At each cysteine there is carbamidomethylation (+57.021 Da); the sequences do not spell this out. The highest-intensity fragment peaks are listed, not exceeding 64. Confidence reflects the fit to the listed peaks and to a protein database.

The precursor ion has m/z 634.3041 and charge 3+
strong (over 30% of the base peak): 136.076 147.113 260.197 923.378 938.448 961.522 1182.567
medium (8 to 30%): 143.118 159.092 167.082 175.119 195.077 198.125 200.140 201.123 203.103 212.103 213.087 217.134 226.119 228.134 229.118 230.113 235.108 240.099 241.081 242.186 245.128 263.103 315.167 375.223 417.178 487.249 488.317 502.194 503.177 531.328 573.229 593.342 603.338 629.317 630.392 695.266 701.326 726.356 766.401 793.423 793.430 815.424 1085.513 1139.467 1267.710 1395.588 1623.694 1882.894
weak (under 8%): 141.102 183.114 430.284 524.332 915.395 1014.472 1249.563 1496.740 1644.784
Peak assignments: 147.113 y1, 260.197 y2, 375.223 y3, 488.317 y4, 603.338 y5, 766.401 y6, 938.448 y8, 1085.513 y9, 1182.567 y10, 1496.740 y13, 242.186 y2-18, 240.099 b2-18, 241.081 b2-17, 502.194 b4-18, 503.177 b4-17, 573.229 b5-18, 701.326 b6-18, 1395.588 b12-18, 1623.694 b14-18, 230.113 a2, 200.140 int(AK), 201.123 int(DI-28), 217.134 int(PF-28), 229.118 int(DI), 235.108 int(FD-28), 245.128 int(PF), 263.103 int(FD), 315.167 int(DAK), 417.178 int(PFGD), 695.266 int(PFGDYD), 136.076 Y immonium
Peptide candidates:
1. QEFDAKPFGDYDIDIK [0.99]
Theoretical neutral mass: 1899.8891 Da | Order not shown by the fragments: Q1-F3, D4-K6, G9-D10

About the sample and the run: Biological source: Verticillium dahliae JR2. Conditions of this sample: strain: JR2; material: mycelium; medium: simulated xylem medium; time: 2 days; extract: GFP pull-down eluate. Protein digestion was performed with trypsin. These spectra were measured on Q Exactive HF. The peak lists were processed by MaxQuant, which moves fragments of known charge to their 1+ m/z.